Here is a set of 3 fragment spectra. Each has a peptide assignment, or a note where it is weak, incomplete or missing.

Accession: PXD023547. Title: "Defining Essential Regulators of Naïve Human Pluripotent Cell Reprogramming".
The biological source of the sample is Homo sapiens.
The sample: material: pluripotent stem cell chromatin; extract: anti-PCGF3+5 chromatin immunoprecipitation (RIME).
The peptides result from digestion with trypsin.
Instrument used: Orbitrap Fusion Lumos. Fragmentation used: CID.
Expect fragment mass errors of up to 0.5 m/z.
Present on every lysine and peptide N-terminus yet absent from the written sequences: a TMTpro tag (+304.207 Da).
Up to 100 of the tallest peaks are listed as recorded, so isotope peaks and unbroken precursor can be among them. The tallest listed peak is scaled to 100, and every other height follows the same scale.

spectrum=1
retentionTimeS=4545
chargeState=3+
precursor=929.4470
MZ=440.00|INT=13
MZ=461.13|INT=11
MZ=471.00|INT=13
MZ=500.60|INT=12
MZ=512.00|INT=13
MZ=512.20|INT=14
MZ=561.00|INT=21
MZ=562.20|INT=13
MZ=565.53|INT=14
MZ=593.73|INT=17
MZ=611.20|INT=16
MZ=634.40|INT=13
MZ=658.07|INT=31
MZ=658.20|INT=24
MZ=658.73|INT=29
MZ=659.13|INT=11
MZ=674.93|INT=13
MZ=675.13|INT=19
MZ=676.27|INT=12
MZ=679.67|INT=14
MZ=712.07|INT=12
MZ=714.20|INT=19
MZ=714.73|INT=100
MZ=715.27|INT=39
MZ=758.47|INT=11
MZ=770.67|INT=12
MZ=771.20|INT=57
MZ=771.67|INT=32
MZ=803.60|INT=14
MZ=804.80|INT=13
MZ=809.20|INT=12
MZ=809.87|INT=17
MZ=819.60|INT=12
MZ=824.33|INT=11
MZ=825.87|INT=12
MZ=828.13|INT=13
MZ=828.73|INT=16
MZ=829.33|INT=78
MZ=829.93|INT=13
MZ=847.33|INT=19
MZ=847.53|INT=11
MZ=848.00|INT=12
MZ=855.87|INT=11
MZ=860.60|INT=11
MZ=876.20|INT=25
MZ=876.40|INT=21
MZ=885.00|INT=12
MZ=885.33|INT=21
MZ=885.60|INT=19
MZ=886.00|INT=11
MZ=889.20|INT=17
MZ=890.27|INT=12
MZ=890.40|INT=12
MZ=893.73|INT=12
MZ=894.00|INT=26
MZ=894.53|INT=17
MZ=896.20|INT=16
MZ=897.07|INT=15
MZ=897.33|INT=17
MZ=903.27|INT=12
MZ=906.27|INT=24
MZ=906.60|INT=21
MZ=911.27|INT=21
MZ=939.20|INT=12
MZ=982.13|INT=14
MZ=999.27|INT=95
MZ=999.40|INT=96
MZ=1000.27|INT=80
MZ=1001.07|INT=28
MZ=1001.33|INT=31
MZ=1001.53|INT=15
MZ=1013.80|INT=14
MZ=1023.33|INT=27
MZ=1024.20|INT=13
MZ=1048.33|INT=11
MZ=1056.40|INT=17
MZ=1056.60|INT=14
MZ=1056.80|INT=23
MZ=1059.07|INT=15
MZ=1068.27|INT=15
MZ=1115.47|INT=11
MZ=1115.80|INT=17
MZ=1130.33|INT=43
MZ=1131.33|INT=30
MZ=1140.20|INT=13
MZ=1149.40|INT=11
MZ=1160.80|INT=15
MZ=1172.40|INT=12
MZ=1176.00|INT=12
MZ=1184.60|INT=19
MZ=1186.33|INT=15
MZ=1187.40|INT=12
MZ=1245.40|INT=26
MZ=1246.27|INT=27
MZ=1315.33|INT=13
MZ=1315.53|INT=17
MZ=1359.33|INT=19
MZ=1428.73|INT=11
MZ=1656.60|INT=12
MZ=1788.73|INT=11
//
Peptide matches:
1. EQQN[+0.9840]AFYEILNMPNLN[+0.9840]EEQR: 30%
2. EQQ[+0.9840]NAFYEILNMPNLN[+0.9840]EEQR: 20%
3. EQQN[+0.9840]AFYEILNMPNLNEEQ[+0.9840]R: 10%
4. EQQN[+0.9840]AFYEILN[+0.9840]MPNLNEEQR: 10%
5. other: 30%
Same sequence; the site is what is uncertain.
Assignments, assuming the first: 714.73 [b9(2+)], 999.40 [b14(2+)], 1000.27 [y8], 771.20 [b10(2+)], 658.07 [b8(2+) or y5-H2O], 1131.33 [y9], 1023.33 [b6], 894.00 [b12(2+)], 1245.40 [y10], 876.20 [b5], 561.00 [y4], 1056.40 [b15(2+)], 1315.53 [b8], 1186.33 [b7], 679.67 [y11(2+)], 1024.20 [b6+i], 500.60 [y8(2+)], 1187.40 [b7+i], 903.27 [y7]

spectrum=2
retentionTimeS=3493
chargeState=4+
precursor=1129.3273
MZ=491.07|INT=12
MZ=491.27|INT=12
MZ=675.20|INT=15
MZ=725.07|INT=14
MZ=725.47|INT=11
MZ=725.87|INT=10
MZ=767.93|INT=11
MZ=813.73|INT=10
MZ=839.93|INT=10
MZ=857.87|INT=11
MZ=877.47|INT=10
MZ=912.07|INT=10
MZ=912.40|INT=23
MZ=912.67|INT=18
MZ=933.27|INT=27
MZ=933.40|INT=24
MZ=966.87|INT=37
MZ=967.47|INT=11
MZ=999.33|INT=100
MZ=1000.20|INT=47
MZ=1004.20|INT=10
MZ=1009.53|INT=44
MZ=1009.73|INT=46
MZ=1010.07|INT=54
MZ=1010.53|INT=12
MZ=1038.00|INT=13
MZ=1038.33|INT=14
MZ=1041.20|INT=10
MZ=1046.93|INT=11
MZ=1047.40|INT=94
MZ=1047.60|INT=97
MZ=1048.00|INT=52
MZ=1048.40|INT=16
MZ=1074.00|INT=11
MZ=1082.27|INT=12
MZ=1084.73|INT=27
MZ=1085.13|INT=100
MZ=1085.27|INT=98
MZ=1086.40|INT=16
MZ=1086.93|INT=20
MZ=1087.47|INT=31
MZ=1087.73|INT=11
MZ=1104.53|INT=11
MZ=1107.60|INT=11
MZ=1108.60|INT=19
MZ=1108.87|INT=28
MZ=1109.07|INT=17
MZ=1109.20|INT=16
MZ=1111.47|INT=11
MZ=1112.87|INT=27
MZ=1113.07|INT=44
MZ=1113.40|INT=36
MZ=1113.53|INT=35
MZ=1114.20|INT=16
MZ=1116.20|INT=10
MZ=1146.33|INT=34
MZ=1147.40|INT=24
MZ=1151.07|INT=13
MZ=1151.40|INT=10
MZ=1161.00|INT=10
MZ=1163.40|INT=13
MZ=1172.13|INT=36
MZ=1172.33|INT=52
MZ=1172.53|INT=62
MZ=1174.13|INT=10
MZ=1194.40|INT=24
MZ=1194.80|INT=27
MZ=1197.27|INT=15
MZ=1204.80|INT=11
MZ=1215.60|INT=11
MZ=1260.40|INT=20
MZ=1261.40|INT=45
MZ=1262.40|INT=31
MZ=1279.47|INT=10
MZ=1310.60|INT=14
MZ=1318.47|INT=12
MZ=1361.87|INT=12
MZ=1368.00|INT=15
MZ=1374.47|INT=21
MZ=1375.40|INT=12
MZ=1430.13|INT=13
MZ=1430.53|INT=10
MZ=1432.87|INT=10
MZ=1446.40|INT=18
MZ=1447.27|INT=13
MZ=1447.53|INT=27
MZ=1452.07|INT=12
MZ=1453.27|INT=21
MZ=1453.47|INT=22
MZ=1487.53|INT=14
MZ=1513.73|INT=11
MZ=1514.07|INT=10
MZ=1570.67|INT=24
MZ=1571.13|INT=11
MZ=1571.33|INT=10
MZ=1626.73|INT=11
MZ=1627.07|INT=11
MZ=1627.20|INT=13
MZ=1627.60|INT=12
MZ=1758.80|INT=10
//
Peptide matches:
1. ADAQQNKFNKDQQSAFYEILN[+0.9840]M[+15.9949]PNLNEEQR picked at isotope +1: 60%
2. ADAQ[+0.9840]QNKFNKDQQSAFYEILNM[+15.9949]PNLNEEQR picked at isotope +1: 5%
3. other: 35%
Assignments, assuming the first: 999.33 [y8], 1085.13 [b20(3+)], 1047.40 [b19(3+)], 1172.53 [b22(3+)], 1000.20 [y8+i], 1009.73 [b18(3+)], 1261.40 [y10], 1146.33 [y9], 1087.47 [b11(2+)], 1262.40 [y10+i], 1147.40 [y9+i], 1374.47 [y11], 1368.00 [b16(2+)], 675.20 [y5], 1487.53 [y12], 1151.07 [b12(2+)], 491.07 [b2], 1375.40 [y11+i], 1513.73 [b18(2+)], 1626.73 [b20(2+)]

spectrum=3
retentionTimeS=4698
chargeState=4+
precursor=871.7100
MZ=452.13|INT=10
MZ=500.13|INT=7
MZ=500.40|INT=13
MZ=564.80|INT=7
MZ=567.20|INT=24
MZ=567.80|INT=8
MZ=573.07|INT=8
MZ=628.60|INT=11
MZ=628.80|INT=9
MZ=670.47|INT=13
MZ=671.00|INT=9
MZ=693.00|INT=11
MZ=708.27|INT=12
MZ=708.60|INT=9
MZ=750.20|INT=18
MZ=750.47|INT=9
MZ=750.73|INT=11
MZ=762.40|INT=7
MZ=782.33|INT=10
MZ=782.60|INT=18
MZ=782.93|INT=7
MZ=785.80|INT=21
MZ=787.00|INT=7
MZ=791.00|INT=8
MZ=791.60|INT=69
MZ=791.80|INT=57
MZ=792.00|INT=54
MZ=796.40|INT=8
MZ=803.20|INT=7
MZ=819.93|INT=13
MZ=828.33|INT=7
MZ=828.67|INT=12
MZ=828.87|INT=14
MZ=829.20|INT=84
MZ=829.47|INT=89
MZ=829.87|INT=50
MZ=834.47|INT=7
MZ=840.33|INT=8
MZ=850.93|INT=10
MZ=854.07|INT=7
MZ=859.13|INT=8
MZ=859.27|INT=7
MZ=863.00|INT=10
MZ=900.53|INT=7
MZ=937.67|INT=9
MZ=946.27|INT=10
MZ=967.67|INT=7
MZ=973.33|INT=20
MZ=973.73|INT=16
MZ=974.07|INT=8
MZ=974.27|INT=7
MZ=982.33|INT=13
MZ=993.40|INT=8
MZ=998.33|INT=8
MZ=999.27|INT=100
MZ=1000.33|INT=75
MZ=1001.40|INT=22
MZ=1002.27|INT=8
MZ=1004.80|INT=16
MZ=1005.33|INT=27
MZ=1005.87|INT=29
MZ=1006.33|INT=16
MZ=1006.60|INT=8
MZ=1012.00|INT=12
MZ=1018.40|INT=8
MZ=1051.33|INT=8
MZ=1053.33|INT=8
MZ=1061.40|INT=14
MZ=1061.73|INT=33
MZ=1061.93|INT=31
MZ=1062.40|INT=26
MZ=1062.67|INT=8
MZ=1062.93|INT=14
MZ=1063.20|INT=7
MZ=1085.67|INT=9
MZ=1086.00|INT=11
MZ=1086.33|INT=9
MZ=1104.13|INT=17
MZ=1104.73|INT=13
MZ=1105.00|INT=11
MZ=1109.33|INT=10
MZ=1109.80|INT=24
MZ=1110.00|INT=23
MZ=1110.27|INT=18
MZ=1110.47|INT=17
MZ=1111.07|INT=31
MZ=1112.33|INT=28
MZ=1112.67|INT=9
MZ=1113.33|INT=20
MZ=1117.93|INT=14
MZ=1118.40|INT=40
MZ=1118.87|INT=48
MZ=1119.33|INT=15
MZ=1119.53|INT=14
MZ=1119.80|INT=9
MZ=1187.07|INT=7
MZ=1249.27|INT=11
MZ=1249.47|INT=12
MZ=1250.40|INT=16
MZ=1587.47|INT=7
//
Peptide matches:
1. FN[+0.9840]KEQQNAFYEILHLPNLNEEQR: 95%
Modifications: deamidation on N2
Precursor error: +0.8 ppm
Explained intensity: 33%
Taxon: Staphylococcus aureus
Stretches of unproven order: K3-E4, A8-Y10, P16-R23
Assignments: 999.27 [y8], 829.20 [y20(3+) or b15(3+)], 1000.33 [y8+i], 791.60 [b14(3+)], 1118.40 [b13(2+)], 1061.73 [b12(2+)], 1112.33 [y9], 567.20 [b2], 973.33 [y21(3+)], 1110.47 [b4-H2O], 1004.80 [b11(2+)], 982.33 [b3-NH3 or y8-NH3], 500.40 [b3(2+) or y8(2+)], 1249.47 [y10], 693.00 [b6(2+)], 452.13 [b1], 628.80 [b5(2+)], 993.40 [y16(2+)], 803.20 [y13(2+)], 564.80 [b4(2+)]